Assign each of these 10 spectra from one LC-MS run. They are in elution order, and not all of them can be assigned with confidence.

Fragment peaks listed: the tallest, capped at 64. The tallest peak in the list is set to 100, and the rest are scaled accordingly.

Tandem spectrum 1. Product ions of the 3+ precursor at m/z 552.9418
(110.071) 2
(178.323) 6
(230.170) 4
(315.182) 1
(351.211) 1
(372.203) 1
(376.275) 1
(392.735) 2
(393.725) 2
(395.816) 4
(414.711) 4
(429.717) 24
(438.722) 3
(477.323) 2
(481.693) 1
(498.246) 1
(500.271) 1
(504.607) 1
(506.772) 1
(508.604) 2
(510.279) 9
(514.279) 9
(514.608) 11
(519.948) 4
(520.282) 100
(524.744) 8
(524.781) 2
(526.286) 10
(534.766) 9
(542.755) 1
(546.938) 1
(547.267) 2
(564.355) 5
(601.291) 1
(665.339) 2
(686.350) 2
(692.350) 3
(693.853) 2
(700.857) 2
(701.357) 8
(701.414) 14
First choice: (+229.16)-S(+79.97)SSRNDHSTK(+229.16), 55%; or (+229.16)-SS(+79.97)SRNDHSTK(+229.16), 25%; or (+229.16)-SSS(+79.97)RNDHSTK(+229.16), 20%
Interpreted peaks for the first candidate: imm H = 110.071, tag ion = 230.170, b4-H3PO4^2 = 315.182, y4^2 = 351.211, b5-H3PO4^2 = 372.203, y1 = 376.275, b6-H3PO4^2 = 429.717, y2 = 477.323, b7-H3PO4^2 = 498.246, p-H3PO4^3 = 520.282, p-H2O^3 = 546.938, p-NH3^3 = 547.267, y3 = 564.355, y4 = 701.414

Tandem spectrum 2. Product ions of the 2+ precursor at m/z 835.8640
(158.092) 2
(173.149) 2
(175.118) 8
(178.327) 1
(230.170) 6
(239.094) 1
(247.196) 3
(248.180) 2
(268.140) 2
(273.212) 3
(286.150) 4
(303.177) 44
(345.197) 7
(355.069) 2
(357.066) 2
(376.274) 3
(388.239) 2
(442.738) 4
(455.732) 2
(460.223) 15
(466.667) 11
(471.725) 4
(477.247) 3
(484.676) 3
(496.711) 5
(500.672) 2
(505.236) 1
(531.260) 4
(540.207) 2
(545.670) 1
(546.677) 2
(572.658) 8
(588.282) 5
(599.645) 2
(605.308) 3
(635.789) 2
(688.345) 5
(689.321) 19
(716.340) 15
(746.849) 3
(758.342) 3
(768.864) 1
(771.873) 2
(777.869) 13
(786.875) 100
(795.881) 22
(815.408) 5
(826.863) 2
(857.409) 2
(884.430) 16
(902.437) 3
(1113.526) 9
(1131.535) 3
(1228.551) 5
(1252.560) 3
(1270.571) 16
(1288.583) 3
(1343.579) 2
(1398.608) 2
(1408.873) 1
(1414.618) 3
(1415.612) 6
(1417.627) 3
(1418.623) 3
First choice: (+229.16)-DDAGQVS(+79.97)PSSDQR, 95%
Interpreted peaks: y1-NH3 = 158.092, y1 = 175.118, tag ion = 230.170, y2-NH3 = 286.150, y2 = 303.177, b1 = 345.197, b2 = 460.223, y4 = 505.236, b3 = 531.260, b4 = 588.282, a5 = 688.345, y6 = 689.321, b5 = 716.340, y7-H3PO4 = 758.342, p-H3PO4^2 = 786.875, b6 = 815.408, p-H2O^2 = 826.863, y8-H3PO4 = 857.409, b7-H3PO4 = 884.430, y11-H3PO4 = 1113.526, y12-H3PO4 = 1228.551, b11-H3PO4 = 1270.571

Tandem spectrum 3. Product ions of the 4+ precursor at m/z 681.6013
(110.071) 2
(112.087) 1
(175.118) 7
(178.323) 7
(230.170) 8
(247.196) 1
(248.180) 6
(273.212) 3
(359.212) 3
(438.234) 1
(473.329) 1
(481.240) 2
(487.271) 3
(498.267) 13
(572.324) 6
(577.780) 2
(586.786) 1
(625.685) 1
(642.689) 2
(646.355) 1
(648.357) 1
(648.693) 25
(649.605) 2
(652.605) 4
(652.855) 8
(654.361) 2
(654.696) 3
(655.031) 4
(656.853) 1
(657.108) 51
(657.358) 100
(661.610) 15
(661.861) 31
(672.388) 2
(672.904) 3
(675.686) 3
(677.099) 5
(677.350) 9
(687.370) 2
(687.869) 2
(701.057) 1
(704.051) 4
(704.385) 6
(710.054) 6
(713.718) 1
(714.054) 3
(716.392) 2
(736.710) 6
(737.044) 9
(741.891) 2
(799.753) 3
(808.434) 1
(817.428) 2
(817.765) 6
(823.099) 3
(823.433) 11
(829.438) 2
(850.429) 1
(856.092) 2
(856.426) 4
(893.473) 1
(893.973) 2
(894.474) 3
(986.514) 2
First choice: (+229.16)-EQPSK(+229.16)DTESGK(+229.16)SPS(+79.97)PPER, 40%; or (+229.16)-EQPSK(+229.16)DTESGK(+229.16)S(+79.97)PSPPER, 40%; or (+229.16)-EQPSK(+229.16)DTES(+79.97)GK(+229.16)SPSPPER, 10%
Interpreted peaks for the first candidate: imm R-NH3 = 112.087, y1 = 175.118, tag ion = 230.170, b1 = 359.212, y4-NH3 = 481.240, b2 = 487.271, y4 = 498.267, b6^2 = 572.324, b11^3 = 625.685, b12^3 = 654.696, b12^3 isotope = 655.031, p-H3PO4^4 = 657.108, p-H3PO4^4 isotope = 657.358, p-H2O^4 = 677.099, p-NH3^4 = 677.350, b8^2 = 687.370, b8^2 isotope = 687.869, y12-H3PO4^2 = 741.891, b17^3 = 850.429

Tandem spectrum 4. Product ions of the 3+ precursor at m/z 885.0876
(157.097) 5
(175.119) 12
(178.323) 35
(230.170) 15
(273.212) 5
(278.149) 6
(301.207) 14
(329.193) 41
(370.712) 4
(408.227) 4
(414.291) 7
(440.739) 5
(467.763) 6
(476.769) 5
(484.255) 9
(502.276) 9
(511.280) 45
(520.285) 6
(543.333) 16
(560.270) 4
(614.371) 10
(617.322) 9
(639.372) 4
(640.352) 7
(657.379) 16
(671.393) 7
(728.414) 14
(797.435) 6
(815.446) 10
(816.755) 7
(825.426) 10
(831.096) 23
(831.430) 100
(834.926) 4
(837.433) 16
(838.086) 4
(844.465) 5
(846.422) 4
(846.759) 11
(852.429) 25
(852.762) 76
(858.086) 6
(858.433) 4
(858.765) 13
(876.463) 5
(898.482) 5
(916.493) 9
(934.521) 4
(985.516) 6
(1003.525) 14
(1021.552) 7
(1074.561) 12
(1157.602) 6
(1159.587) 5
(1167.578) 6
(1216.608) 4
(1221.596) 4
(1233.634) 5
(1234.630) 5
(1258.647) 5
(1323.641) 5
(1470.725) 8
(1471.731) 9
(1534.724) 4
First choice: (+229.16)-ALEAGGSTSAM(+15.99)TPDSPPT(+79.97)PTQRR, 90%; or (+229.16)-ALEAGGSTSAM(+15.99)TPDS(+79.97)PPTPTQRR, 5%
Interpreted peaks for the first candidate: y1 = 175.119, tag ion = 230.170, a1 = 273.212, b1 = 301.207, y5^2 = 329.193, y6-H3PO4^2 = 370.712, b2 = 414.291, y8-H3PO4^2 = 467.763, y9-H3PO4^2 = 511.280, b3 = 543.333, y9^2 = 560.270, b4 = 614.371, y11-H3PO4^2 = 617.322, y5-H2O = 639.372, y5-NH3 = 640.352, y5 = 657.379, b5 = 671.393, b6 = 728.414, b7-H2O = 797.435, b7 = 815.446, p-H3PO4^3 = 852.429, b8-H2O = 898.482, b8 = 916.493, y8-H3PO4 = 934.521, b9-H2O = 985.516, b9 = 1003.525, y9-H3PO4 = 1021.552, b10 = 1074.561, b11-CH4SO = 1157.602, b11 = 1221.596, y11-H3PO4 = 1233.634, y11-H3PO4 isotope = 1234.630, b12-CH4SO = 1258.647, b14-CH4SO = 1470.725, b14-CH4SO isotope = 1471.731, b14 = 1534.724

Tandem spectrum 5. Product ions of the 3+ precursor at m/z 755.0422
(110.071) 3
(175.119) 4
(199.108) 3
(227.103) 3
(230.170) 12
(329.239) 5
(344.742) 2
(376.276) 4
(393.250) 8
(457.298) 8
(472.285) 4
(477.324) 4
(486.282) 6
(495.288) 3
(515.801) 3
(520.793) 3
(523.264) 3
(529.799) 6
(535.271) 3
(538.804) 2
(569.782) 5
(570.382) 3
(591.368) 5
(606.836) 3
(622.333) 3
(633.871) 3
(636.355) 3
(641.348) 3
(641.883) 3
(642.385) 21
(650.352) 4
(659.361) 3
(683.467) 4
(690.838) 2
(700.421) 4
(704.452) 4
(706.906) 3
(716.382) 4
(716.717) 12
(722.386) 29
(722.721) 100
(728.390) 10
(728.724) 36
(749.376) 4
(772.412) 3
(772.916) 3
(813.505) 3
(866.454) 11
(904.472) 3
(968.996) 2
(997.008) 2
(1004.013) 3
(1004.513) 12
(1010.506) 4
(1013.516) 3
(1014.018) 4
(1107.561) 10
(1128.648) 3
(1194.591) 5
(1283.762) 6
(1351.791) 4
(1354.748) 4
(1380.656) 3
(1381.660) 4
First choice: (+229.16)-EK(+229.16)S(+79.97)GESPGSPFVSNFR, 99%
Interpreted peaks: y1 = 175.119, tag ion = 230.170, b3-H3PO4^2 = 393.250, b5-H3PO4^2 = 486.282, y4 = 523.264, b6-H3PO4^2 = 529.799, b5^2 = 535.271, b6-H2O^2 = 569.782, b8-H3PO4^2 = 606.836, y5 = 622.333, b9-H3PO4^2 = 650.352, y13^2 = 690.838, p-H3PO4^3 = 722.386, p-NH3^3 = 749.376, b11-H3PO4^2 = 772.412, b11-H3PO4^2 isotope = 772.916, y7 = 866.454, y9 = 1010.506, y10 = 1107.561, y11 = 1194.591, y13 = 1380.656, y13 isotope = 1381.660

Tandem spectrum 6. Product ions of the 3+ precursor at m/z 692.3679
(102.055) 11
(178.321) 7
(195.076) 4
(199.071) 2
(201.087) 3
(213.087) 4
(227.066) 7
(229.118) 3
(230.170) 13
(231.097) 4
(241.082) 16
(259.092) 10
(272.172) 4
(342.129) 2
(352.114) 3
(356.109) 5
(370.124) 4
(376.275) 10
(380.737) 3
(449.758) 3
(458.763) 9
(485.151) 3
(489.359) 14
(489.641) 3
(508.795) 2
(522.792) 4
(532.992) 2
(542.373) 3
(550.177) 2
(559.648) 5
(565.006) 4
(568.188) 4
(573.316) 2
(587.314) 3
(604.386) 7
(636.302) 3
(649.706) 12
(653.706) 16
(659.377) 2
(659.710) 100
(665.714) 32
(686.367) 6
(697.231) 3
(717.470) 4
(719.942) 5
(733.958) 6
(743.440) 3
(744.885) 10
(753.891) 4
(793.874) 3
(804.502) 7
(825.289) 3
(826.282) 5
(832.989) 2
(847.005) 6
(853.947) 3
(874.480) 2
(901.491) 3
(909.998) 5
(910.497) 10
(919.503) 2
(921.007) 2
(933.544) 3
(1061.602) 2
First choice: (+229.16)-FLNRSS(+79.97)QESLDIK(+229.16), 60%; or (+229.16)-FLNRS(+79.97)SQESLDIK(+229.16), 40%
Interpreted peaks for the first candidate: imm E = 102.055, internal-LD = 229.118, tag ion = 230.170, y1 = 376.275, b4^2 = 380.737, b6-H3PO4^2 = 458.763, y2 = 489.359, b7-H3PO4^2 = 522.792, b8-H3PO4^2 = 587.314, y3 = 604.386, b8^2 = 636.302, p-H3PO4^3 = 659.710, p-H2O^3 = 686.367, y4 = 717.470, b4-NH3 = 743.440, b11-H3PO4^2 = 744.885, b11^2 = 793.874, y5 = 804.502, y6 = 933.544, y7 = 1061.602

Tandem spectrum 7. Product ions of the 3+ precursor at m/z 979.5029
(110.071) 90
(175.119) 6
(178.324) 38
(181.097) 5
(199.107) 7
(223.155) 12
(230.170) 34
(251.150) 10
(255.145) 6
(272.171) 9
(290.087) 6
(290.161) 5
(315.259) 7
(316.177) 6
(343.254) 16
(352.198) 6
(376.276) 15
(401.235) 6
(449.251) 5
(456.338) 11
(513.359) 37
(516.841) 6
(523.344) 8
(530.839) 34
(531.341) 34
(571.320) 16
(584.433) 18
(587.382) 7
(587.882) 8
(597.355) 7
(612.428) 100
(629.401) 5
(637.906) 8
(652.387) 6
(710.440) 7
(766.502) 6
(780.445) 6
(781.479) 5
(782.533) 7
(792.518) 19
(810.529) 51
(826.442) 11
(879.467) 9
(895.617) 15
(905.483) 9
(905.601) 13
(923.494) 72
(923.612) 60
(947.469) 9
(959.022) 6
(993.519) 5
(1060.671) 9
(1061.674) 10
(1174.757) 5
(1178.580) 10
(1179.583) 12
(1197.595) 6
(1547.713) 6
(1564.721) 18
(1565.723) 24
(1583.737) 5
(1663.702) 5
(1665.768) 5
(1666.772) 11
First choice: (+229.16)-LLGVPTIHITPSSDGES(+79.97)PPGTPTTPR, 95%
Interpreted peaks: imm H = 110.071, y1 = 175.119, internal-PT-H2O = 181.097, internal-PT = 199.107, internal-IH-CO = 223.155, tag ion = 230.170, internal-IH = 251.150, y2-NH3 = 255.145, y2 = 272.171, a1 = 315.259, b1 = 343.254, internal-TIH = 352.198, internal-PTIH = 449.251, b2 = 456.338, b3 = 513.359, b8^2 = 530.839, b8^2 isotope = 531.341, y5 = 571.320, a4 = 584.433, b9^2 = 587.382, b9^2 isotope = 587.882, b4 = 612.428, b10^2 = 637.906, a6 = 782.533, b6-H2O = 792.518, b6 = 810.529, y8 = 826.442, a7 = 895.617, y9-H2O = 905.483, b7-H2O = 905.601, y9 = 923.494, b7 = 923.612, b8 = 1060.671, b8 isotope = 1061.674, y12-H3PO4 = 1178.580, y12-H3PO4 isotope = 1179.583, y16-H3PO4 = 1564.721, y16-H3PO4 isotope = 1565.723, y17-H3PO4 = 1665.768

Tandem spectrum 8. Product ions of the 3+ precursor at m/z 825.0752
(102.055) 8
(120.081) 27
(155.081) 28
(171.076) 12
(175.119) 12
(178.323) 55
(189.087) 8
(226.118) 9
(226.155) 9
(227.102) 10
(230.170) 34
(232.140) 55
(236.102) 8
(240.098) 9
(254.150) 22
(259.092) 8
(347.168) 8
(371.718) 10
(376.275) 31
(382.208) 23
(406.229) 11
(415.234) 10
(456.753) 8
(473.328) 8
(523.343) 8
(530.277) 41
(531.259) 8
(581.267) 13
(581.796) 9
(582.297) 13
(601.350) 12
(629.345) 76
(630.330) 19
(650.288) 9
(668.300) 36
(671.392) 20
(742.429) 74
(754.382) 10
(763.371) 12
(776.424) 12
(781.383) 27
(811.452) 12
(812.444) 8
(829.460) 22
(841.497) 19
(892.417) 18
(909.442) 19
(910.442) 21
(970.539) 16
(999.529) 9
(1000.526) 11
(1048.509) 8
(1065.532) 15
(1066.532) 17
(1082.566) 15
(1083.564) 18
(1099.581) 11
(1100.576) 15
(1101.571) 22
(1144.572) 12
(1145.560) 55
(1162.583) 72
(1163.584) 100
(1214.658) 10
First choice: (+229.16)-DGQVIST(+79.97)STLPGVQISFSDGR, 65%; or (+229.16)-DGQVISTS(+79.97)TLPGVQISFSDGR, 20%; or (+229.16)-DGQVISTST(+79.97)LPGVQISFSDGR, 5%
Interpreted peaks for the first candidate: imm F = 120.081, internal-PG = 155.081, internal-ST-H2O = 171.076, y1 = 175.119, internal-ST = 189.087, tag ion = 230.170, y2 = 232.140, internal-PGV = 254.150, y3 = 347.168, internal-PGVQ = 382.208, b3 = 530.277, y5 = 581.267, y11^2 = 581.796, y11^2 isotope = 582.297, a4 = 601.350, b4 = 629.345, y6-H2O = 650.288, y6 = 668.300, b5 = 742.429, y7-H2O = 763.371, y7 = 781.383, b6-H2O = 811.452, b6 = 829.460, y8-NH3 = 892.417, y8 = 909.442, y8 isotope = 910.442, b8-H3PO4 = 999.529, b8-H3PO4 isotope = 1000.526, y10-NH3 = 1048.509, y10 = 1065.532, y10 isotope = 1066.532, b9-H3PO4 = 1100.576, y11-H2O = 1144.572, y11-NH3 = 1145.560, y11 = 1162.583, y11 isotope = 1163.584

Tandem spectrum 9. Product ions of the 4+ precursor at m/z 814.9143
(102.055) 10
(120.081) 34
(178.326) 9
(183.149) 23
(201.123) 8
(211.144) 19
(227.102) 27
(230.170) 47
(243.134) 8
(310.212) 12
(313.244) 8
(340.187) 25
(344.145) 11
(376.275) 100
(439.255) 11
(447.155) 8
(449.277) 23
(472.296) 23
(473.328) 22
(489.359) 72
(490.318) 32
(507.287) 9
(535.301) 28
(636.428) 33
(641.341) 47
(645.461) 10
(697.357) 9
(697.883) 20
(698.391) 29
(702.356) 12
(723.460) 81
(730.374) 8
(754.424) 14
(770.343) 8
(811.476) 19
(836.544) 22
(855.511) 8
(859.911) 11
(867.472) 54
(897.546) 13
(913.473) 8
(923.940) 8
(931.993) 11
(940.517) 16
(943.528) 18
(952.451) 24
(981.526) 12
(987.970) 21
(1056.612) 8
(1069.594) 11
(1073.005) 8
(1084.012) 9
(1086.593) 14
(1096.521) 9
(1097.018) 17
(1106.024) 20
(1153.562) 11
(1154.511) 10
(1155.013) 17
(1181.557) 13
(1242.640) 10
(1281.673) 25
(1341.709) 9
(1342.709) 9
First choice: (+229.16)-IEPELEGSSAVTS(+79.97)HDSSTNGLISFIK(+229.16), 25%; or (+229.16)-IEPELEGSSAVTSHDSS(+79.97)TNGLISFIK(+229.16), 20%; or (+229.16)-IEPELEGSSAVTSHDS(+79.97)STNGLISFIK(+229.16), 20%; or (+229.16)-IEPELEGSSAVTSHDSST(+79.97)NGLISFIK(+229.16), 10%
Interpreted peaks for the first candidate: imm E = 102.055, imm F = 120.081, tag ion = 230.170, internal-PEL = 340.187, y1 = 376.275, b2 = 472.296, y2 = 489.359, y3 = 636.428, b4 = 698.391, y4 = 723.460, b5 = 811.476, y5 = 836.544, b6 = 940.517, b20^2 = 1154.511, b20^2 isotope = 1155.013, b10 = 1242.640, b11 = 1341.709, b11 isotope = 1342.709

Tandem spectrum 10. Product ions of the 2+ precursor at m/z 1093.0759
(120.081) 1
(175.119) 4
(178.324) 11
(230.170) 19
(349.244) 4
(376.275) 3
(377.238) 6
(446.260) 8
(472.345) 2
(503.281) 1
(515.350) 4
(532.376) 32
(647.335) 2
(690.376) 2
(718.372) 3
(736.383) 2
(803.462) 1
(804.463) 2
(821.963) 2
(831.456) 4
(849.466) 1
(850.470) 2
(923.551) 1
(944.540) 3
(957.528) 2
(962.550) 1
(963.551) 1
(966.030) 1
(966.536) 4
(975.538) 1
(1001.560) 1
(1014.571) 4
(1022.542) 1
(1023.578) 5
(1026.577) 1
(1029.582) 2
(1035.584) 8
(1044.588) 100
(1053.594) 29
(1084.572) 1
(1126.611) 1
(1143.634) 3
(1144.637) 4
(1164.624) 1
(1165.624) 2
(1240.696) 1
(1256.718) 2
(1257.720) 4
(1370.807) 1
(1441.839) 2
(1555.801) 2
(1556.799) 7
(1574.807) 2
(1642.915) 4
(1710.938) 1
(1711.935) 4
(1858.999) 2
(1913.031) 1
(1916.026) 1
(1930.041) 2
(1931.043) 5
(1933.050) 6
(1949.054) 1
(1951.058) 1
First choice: (+229.16)-FS(+79.97)GGSAIIGYYLDK(+229.16)R, 85%; or (+229.16)-FSGGS(+79.97)AIIGYYLDK(+229.16)R, 15%
Interpreted peaks for the first candidate: imm F = 120.081, y1 = 175.119, tag ion = 230.170, a1 = 349.244, b1 = 377.238, b2-H3PO4 = 446.260, b3-H3PO4 = 503.281, y2-NH3 = 515.350, y2 = 532.376, b5-H3PO4 = 647.335, b6-H3PO4 = 718.372, b7-H3PO4 = 831.456, y5 = 923.551, b8-H3PO4 = 944.540, b9-H3PO4 = 1001.560, p-NH3^2 = 1084.572, y7-NH3 = 1126.611, y7 = 1143.634, y7 isotope = 1144.637, b10-H3PO4 = 1164.624, b10-H3PO4 isotope = 1165.624, y8 = 1256.718, b13-H3PO4 = 1555.801, y14-H3PO4 = 1710.938

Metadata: Organism: Mus musculus. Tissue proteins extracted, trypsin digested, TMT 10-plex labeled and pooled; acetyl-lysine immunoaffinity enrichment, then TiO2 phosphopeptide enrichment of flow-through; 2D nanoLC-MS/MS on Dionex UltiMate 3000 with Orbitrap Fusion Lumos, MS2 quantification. The sample: strain: C57BL/6J; material: quadriceps muscle; extract: TiO2 phosphopeptide enrichment (acetyl-lysine flow-through); sex: female; mixed groups: young, aged, aged + Corylin, pooled reference. Enzyme: trypsin. The mass spectrometer was Orbitrap Fusion Lumos.